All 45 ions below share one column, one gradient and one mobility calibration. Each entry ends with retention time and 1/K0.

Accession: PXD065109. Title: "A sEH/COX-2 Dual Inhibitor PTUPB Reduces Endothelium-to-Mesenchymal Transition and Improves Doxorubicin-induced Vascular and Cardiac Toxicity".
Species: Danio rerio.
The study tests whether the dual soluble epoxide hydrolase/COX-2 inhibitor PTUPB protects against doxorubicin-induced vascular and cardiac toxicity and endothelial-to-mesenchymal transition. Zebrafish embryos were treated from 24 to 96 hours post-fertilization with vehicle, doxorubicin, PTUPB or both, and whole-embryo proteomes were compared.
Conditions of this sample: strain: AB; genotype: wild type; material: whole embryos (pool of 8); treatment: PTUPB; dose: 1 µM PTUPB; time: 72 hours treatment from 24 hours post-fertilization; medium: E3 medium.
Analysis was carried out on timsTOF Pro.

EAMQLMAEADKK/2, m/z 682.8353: 29.2 min, 1/K0 0.965
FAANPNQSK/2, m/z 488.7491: 19.0 min, 1/K0 0.781
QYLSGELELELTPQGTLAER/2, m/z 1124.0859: 66.4 min, 1/K0 1.227
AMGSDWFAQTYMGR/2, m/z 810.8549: 66.9 min, 1/K0 1.017
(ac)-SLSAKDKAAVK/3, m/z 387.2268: 21.1 min, 1/K0 0.677
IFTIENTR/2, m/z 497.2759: 32.3 min, 1/K0 0.813
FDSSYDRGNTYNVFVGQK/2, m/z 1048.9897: 64.7 min, 1/K0 1.153
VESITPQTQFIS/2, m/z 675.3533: 44.3 min, 1/K0 0.938
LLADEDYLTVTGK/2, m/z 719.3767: 58.0 min, 1/K0 0.971
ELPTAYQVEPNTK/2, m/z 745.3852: 47.7 min, 1/K0 0.959
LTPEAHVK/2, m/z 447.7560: 19.5 min, 1/K0 0.798
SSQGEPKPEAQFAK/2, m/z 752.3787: 23.1 min, 1/K0 0.976
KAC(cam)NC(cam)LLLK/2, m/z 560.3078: 27.4 min, 1/K0 0.865
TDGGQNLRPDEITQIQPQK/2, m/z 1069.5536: 57.9 min, 1/K0 1.140
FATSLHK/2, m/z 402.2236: 21.5 min, 1/K0 0.743
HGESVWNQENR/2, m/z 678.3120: 22.5 min, 1/K0 0.912
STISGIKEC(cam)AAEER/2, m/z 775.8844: 25.1 min, 1/K0 1.013
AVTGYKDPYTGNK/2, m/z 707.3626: 23.5 min, 1/K0 0.967
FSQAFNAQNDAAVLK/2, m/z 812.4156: 55.4 min, 1/K0 1.060
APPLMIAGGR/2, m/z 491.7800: 34.7 min, 1/K0 0.787
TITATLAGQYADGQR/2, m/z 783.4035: 53.1 min, 1/K0 1.000
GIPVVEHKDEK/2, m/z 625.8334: 21.6 min, 1/K0 0.941
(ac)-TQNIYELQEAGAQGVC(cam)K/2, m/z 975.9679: 41.6 min, 1/K0 1.153
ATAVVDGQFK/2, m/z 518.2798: 27.1 min, 1/K0 0.809
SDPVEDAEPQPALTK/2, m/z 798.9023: 42.2 min, 1/K0 0.978
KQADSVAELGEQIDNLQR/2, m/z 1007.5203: 67.4 min, 1/K0 1.128
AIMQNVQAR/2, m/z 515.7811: 24.5 min, 1/K0 0.811
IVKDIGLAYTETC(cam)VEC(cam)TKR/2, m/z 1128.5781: 68.1 min, 1/K0 1.313
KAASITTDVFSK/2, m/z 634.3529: 31.5 min, 1/K0 0.900
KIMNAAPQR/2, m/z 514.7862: 19.4 min, 1/K0 0.820
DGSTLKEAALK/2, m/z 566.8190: 24.4 min, 1/K0 0.866
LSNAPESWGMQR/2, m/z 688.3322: 52.1 min, 1/K0 0.944
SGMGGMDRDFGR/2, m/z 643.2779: 27.1 min, 1/K0 0.901
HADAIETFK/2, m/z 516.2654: 25.2 min, 1/K0 0.831
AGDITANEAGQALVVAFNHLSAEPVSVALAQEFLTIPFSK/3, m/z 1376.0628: 68.8 min, 1/K0 1.245
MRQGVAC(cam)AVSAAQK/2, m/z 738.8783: 23.2 min, 1/K0 0.980
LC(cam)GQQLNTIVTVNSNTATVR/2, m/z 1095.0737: 55.4 min, 1/K0 1.180
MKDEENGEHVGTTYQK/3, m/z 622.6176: 19.7 min, 1/K0 0.816
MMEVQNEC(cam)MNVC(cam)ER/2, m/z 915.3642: 46.8 min, 1/K0 1.056
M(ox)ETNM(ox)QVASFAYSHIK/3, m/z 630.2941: 63.7 min, 1/K0 0.873
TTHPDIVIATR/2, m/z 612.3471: 28.7 min, 1/K0 0.892
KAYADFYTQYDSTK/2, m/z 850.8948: 62.6 min, 1/K0 1.054
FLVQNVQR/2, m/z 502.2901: 29.9 min, 1/K0 0.822
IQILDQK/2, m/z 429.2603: 29.1 min, 1/K0 0.741
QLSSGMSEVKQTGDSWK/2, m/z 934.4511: 61.9 min, 1/K0 1.107